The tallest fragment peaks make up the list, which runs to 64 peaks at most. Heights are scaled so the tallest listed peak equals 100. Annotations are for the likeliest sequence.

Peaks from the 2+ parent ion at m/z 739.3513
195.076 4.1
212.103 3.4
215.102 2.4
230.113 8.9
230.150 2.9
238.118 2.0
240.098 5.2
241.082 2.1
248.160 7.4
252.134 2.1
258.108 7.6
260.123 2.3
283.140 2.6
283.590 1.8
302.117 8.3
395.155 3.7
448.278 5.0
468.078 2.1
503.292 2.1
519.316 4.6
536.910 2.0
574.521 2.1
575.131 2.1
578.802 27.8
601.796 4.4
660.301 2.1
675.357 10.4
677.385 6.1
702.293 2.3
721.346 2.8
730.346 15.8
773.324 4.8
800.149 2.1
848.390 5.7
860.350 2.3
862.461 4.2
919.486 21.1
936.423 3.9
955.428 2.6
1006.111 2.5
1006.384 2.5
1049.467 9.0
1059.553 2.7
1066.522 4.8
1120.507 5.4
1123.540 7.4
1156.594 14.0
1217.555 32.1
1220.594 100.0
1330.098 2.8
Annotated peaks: a2 = 230.113, y2-H2O = 230.150, b2-H2O = 240.098, b2-NH3 = 241.082, y2 = 248.160, b2 = 258.108, internal-PGM[Oxidation] = 302.117, b4-NH3 = 395.155, y4 = 448.278, y5 = 519.316, y13-H2O^2 = 601.796, y7 = 677.385, parent-H2O^2 = 730.346, y9 = 862.461, y10 = 919.486, y11 = 1066.522, y12 = 1123.540, y13-CH4SO = 1156.594, y13 = 1220.594
Peptide call: QEPGM[Oxidation]GGQSAASLTK
Certainty: 0.99
PTMs: oxidation on M5
Error: +0.1 ppm
Explained intensity: 60%
Bond coverage: 9 of 14
Organism: Saccharomyces cerevisiae
Order taken from the database: Q1-E2, G7-Q8, S9-A10, S12-L13, T14-K15

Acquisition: Sample species: Saccharomyces cerevisiae. Experimental condition: material: affinity pull-down eluate. Proteins were cut into peptides with trypsin. Instrument for these spectra: Orbitrap Fusion Lumos. The peak lists were processed by MaxQuant, which moves fragments of known charge to their 1+ m/z.